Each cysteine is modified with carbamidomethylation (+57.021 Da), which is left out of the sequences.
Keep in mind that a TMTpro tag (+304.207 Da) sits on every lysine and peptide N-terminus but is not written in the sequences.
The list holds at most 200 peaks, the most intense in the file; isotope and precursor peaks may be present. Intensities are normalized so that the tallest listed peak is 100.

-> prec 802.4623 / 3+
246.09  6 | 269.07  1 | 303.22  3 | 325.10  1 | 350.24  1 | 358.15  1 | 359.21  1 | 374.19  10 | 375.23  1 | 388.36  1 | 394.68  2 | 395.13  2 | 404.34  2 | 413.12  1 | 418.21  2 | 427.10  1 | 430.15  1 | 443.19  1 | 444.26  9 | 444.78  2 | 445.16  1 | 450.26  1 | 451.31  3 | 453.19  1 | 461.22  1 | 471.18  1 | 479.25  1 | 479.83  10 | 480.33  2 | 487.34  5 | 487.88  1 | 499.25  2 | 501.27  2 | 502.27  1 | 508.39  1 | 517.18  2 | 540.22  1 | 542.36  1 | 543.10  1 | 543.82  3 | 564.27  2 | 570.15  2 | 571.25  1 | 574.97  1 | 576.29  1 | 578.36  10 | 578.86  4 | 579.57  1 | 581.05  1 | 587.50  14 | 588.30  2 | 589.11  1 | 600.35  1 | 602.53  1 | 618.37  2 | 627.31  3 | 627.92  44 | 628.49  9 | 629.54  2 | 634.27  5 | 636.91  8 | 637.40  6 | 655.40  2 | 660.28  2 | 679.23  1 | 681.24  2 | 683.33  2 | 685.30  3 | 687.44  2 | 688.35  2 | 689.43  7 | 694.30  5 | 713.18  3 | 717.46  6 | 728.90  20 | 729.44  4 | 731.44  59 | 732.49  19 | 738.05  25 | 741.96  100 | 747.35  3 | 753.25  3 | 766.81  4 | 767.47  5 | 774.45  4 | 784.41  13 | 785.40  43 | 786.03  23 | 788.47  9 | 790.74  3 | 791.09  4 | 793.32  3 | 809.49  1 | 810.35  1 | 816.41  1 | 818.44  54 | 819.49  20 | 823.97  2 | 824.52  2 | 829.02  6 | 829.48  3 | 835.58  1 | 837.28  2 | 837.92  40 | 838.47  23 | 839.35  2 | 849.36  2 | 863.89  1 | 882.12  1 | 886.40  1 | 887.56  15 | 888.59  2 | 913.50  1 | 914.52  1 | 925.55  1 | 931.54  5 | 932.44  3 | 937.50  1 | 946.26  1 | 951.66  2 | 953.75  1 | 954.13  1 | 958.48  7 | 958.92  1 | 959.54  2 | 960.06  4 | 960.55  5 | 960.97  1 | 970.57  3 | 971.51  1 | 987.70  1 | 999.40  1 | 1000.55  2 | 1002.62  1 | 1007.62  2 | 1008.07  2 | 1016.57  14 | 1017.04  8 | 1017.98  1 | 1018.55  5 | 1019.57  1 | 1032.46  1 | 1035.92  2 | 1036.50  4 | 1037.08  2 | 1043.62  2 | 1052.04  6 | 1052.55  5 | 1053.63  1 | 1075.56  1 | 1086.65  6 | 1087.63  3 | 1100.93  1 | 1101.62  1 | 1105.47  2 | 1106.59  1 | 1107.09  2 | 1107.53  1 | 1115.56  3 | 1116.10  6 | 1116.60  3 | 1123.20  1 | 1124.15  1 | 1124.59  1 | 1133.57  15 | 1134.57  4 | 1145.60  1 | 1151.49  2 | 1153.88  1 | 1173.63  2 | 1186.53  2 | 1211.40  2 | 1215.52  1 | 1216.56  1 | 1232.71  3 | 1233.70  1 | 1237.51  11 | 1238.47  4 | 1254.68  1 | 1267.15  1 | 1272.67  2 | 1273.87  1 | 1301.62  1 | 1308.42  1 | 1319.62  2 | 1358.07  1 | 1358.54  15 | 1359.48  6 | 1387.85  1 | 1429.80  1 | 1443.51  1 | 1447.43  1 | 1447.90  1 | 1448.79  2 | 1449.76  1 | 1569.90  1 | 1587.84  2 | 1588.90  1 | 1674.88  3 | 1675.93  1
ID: VLTVAVAQSVDSLSPFLAQR (confidence 99%)
Molecular formula: C102[13C]7H182N26[15N]2O32 | Theoretical neutral mass: 2404.3651 Da | Share of listed intensity explained: 53% | Cleavages seen: 18 of 19 | From protein: Oligopeptide ABC transporter, periplasmic oligopeptide-binding protein OppA (KY5_5861c, A0A291QGP2) | Position in protein: 63-82 | Neutral mass: 2404.365 Da | Order taken from the database: L2-T3
Identified fragments:
| m/z | ion |
|---|---|
| 303.22 | y(2)+ |
| 374.19 | y(3)+ |
| 375.23 | y(3)+ 13C |
| 404.34 | b(1)+ |
| 444.26 | b(6)++ |
| 479.83 | b(7)++ |
| 487.34 | y(4)+ |
| 587.50 | b(9)++ |
| 618.37 | b(3)+ |
| 627.92 | b(10)-H2O++ |
| 634.27 | y(5)+ |
| 636.91 | b(10)++ |
| 689.43 | a(4)+ |
| 717.46 | b(4)+ |
| 728.90 | b(12)-H2O++ |
| 731.44 | y(6)+ |
| 732.49 | y(6)+ 13C |
| 738.05 | b(12)++ |
| 785.40 | b(13)-H2O++ |
| 788.47 | b(5)+ |
| 818.44 | y(7)+ |
| 819.49 | y(7)+ 13C |
| 837.92 | b(14)++ |
| 887.56 | b(6)+ |
| 888.59 | b(6)+ 13C |
| 931.54 | y(8)+ |
| 932.44 | y(8)+ 13C |
| 960.06 | b(16)++ |
| 1000.55 | y(9)-H2O+ |
| 1016.57 | b(17)++ |
| 1018.55 | y(9)+ |
| 1019.57 | y(9)+ 13C |
| 1052.04 | b(18)++ |
| 1086.65 | b(8)+ |
| 1087.63 | b(8)+ 13C |
| 1115.56 | y(10)-H2O+ |
| 1116.10 | b(19)++ |
| 1133.57 | y(10)+ |
| 1134.57 | y(10)+ 13C |
| 1232.71 | y(11)+ |
| 1233.70 | y(11)+ 13C |
| 1587.84 | b(13)+ |
| 1588.90 | b(13)+ 13C |
| 1674.88 | b(14)+ |
| 1675.93 | b(14)+ 13C |

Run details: The sample derives from Streptomyces formicae. Conditions of this sample: material: whole-cell biomass; medium: SFM agar; time: 5 days growth. The digesting enzyme was trypsin. MS/MS on Orbitrap Eclipse, fragmentation by CID. MS2 resolution: low (0.5 m/z tolerance).